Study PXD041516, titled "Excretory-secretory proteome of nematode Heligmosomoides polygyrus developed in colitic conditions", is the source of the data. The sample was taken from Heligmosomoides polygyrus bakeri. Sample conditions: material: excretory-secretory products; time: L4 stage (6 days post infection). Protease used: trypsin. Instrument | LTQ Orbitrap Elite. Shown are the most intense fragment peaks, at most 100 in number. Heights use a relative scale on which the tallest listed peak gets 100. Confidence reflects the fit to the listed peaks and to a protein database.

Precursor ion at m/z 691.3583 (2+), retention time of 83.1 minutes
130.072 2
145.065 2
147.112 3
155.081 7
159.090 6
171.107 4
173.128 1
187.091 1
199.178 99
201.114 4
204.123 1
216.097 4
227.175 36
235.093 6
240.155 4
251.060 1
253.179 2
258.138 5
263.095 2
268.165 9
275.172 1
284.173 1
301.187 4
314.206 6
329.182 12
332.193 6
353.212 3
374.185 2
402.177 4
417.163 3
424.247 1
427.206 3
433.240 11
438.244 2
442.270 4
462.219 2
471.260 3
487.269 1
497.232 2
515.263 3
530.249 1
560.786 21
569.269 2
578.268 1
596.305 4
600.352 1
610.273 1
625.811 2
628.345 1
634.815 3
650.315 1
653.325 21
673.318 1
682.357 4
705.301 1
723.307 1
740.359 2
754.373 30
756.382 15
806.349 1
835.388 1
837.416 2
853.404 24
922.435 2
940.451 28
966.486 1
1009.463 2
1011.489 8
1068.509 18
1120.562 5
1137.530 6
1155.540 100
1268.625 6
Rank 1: IISGAWTGYTGQK [99%]
Theoretical neutral mass: 1380.7038 Da
Intensity explained: 73%
Bonds covered: 12 of 12
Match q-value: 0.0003
Species: Heligmosomoides polygyrus
Measured neutral mass: 1380.702 Da
Order not fixed by the main ion series: none
Peak labels: y11 = 1155.54, a2 = 199.18, b2 = 227.18, y7 = 754.37, y8 = 940.45, y6 = 653.33, y10 = 1068.51, int. ISGA = 329.18, y4 = 433.24, y9 = 1011.49, W immonium = 159.09, y3 = 332.19, y11-H2O = 1137.53, y12 = 1268.63, b3 = 314.21, y5 = 596.31, int. SGA = 216.10, b5 = 442.27, int. SGAW = 402.18, p-H2O^2+ = 682.36, y1 = 147.11, y12^2+ = 634.82, y11-H2O^2+ = 569.27, y8-H2O = 922.44, y12-H2O^2+ = 625.81, y8-NH3^2+ = 462.22, b6 = 628.35, a6 = 600.35, y2 = 275.17